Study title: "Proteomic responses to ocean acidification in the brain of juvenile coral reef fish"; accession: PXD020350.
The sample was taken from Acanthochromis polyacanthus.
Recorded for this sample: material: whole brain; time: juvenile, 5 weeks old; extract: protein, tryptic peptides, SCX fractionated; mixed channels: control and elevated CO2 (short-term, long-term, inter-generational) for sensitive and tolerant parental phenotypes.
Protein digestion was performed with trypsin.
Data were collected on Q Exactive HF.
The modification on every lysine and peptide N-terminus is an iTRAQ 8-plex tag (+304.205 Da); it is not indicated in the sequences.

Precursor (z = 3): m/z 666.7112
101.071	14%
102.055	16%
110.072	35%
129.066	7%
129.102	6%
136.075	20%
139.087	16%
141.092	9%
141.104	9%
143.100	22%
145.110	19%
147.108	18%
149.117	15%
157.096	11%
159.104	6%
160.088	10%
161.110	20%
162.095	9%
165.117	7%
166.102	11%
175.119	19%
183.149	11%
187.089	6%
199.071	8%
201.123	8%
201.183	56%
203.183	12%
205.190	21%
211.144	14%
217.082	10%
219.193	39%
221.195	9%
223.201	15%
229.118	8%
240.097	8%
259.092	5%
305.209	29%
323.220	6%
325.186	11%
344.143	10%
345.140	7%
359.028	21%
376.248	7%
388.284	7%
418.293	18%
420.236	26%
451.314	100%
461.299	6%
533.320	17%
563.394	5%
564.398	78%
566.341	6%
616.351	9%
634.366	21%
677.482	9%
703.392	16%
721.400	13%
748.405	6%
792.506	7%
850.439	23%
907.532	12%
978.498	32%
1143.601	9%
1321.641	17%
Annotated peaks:
451.314  y1 +K
564.398  y2 +L
677.482  y3 +I
792.506  y4 +D
907.532  y5 +D
420.236  b1 +D
533.320  b2 +L
634.366  b3 +T
721.400  b4 +S
850.439  b5 +E
978.498  b6 +Q
1321.641  b9 +LDD
616.351  b3-18
703.392  b4-18
344.143  internal-LDD
345.140  internal-SEQ
101.071  imm(Q)
102.055  imm(E)
305.209  intact tag
Top candidate: DLTSEQLDDILK (0.99)
Formula: C73[13C]14H148N20[15N]2O30
Calculated mass: 1997.1142 Da
Precursor mass error: -1.2 ppm
Backbone bonds with an ion: 11 of 11
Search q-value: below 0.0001
Protein match: Sodium/potassium-transporting ATPase subunit alpha (A0A3Q1FJ71)
Organism: Acanthochromis polyacanthus